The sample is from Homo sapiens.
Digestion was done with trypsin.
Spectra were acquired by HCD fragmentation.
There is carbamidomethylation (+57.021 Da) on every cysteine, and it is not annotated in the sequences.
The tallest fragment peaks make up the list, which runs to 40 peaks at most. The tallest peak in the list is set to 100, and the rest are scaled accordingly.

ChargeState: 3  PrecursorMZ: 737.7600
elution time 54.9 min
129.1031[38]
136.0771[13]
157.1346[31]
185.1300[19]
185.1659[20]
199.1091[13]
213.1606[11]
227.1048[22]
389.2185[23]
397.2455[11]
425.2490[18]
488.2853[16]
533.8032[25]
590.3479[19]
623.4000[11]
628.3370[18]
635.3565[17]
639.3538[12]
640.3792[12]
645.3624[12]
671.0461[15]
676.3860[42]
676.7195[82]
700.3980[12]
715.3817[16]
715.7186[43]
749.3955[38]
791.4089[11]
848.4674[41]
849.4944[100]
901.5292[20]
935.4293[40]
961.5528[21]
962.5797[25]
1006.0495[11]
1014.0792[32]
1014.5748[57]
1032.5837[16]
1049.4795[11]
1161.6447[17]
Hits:
  LAPEKVNAVKEAIVNFVNQK (confidence 0.99)
Explained intensity: 53%
Bond coverage: 10 of 19
Organism: Homo sapiens
Order not fixed by the main ion series: L1-A2, P3-V9, N18-K20
Ion assignments:
129.1031,y1-H2O
157.1346,a2
185.1300,b2
389.2185,y3
488.2853,y4
590.3479,b11 2+
635.3565,y5
639.3538,PEKVNA internal
645.3624,y11 2+
676.3860,y18 3+
676.7195,y18 3+ isotope
749.3955,y6
848.4674,y7
961.5528,y8
1014.0792,y18 2+
1014.5748,y18 2+ isotope
1032.5837,y9
1161.6447,y10